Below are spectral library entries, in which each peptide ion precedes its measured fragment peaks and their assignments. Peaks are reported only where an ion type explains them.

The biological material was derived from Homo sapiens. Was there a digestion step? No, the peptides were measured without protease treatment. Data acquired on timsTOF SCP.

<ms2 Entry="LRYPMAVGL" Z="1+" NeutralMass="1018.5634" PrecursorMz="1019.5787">
<productMz>270.195 288.188 300.142 359.233 399.208 405.262 433.258 513.278 587.326 661.351 704.394 715.366 732.384 750.384 814.430 831.461 871.465 888.475 906.495 1001.559</productMz>
<height>10 5 14 5 8 15 17 4 52 6 6 33 11 34 35 13 10 18 100 4</height>
<label>"b2" "y3" "int(PMA)" "y4" "int(PMAV)" "a3" "b3" "b4-NH3" "y6" "b5" "a6" "b6-NH3" "b6" "y7" "b7-NH3" "b7" "b8-NH3" "b8" "y8" "parent-H2O"</label>
</ms2>
ID confidence: very strong

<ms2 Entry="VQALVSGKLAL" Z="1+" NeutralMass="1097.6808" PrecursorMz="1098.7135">
<productMz>284.203 299.171 313.192 370.250 372.225 384.267 412.257 413.266 444.325 483.337 501.344 511.328 570.368 580.357 581.345 588.367 637.363 655.383 669.436 687.441 783.475 800.525 871.570 896.569 967.605</productMz>
<height>14 31 17 22 30 10 98 31 19 51 20 98 19 25 7 73 17 20 21 23 61 63 46 29 100</height>
<label>"int(ALV)" "b3" "int(QAL)" "int(GKLA)" "int(VSGK)" "a4" "b4" "b4 isotope" "y4" "a5" "y5" "b5" "y6-H2O" "b6-H2O" "b6-NH3" "y6" "b7-H2O" "b7" "y7-H2O" "y7" "b8" "y8" "y9" "b9" "b10"</label>
</ms2>
ID confidence: strong

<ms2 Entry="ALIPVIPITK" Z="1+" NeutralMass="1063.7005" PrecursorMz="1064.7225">
<productMz>248.164 298.212 310.216 361.256 367.275 395.269 396.279 407.269 440.286 458.300 466.338 494.337 520.348 571.382 579.426 607.422 621.392 749.484 767.504 880.592 1046.717</productMz>
<height>1 8 19 1 1 18 1 4 5 100 2 39 5 22 5 17 3 1 49 6 2</height>
<label>"y2" "b3" "int(IPV)" "y3" "a4" "b4" "b4 isotope" "int(PVIP)" "y4-H2O" "y4" "a5" "b5" "int(PVIPI)" "y5" "a6" "b6" "int(PVIPIT)" "y7-H2O" "y7" "y8" "parent-H2O"</label>
</ms2>
ID confidence: very strong

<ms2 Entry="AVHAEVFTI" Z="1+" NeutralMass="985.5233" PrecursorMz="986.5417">
<productMz>308.173 338.149 379.210 437.217 479.294 490.240 508.250 509.260 579.319 607.325 661.363 679.364 726.390 736.373 754.392 816.441 827.440 855.440 897.477 915.487</productMz>
<height>17 9 17 8 4 7 61 4 6 100 13 5 6 9 34 28 9 23 5 5</height>
<label>"b3" "int(HAE)" "b4" "int(VHAE)" "y4" "b5-H2O" "b5" "b5 isotope" "a6" "b6" "y6-H2O" "y6" "a7" "b7-H2O" "b7" "y7" "a8" "b8" "y8-H2O" "y8"</label>
</ms2>
ID confidence: very strong